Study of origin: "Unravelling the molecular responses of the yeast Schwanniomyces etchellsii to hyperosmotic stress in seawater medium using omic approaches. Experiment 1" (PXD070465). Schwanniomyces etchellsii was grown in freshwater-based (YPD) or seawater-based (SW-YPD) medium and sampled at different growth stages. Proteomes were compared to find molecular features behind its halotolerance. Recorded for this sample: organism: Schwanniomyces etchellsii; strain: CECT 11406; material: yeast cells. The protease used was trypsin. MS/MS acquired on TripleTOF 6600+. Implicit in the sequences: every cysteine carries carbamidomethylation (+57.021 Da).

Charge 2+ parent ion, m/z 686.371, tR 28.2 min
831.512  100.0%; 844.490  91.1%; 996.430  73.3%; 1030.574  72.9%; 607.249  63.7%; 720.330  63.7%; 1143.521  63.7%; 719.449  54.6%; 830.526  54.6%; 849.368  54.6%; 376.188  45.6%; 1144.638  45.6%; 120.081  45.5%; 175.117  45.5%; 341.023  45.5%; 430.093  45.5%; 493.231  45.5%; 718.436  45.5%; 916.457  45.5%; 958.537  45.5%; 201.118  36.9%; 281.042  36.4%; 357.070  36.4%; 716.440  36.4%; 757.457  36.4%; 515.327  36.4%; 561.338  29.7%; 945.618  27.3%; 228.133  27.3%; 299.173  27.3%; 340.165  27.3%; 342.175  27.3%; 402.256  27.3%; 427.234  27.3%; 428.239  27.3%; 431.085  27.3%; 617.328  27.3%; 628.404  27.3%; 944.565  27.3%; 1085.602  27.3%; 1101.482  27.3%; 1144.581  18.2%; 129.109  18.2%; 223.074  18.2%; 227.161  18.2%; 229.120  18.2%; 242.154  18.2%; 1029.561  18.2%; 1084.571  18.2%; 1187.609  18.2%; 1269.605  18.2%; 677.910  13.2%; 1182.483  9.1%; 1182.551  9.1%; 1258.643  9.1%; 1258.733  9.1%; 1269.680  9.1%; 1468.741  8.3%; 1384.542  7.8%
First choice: INNWSEIILNR
Reliability: firm
Runners-up: none in contention
Theoretical neutral mass: 1370.7306 Da
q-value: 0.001
Observed mass: 1370.727 Da
Residues whose order the peaks leave open: I8-N10
Peak identities: {"y1": 175.117, "b2": 228.133, "b3": 342.175, "y4": 515.327, "y5": 628.404, "y6": 757.457, "y7": 844.490, "y8": 1030.574, "y9": 1144.581, "y10": 1258.643}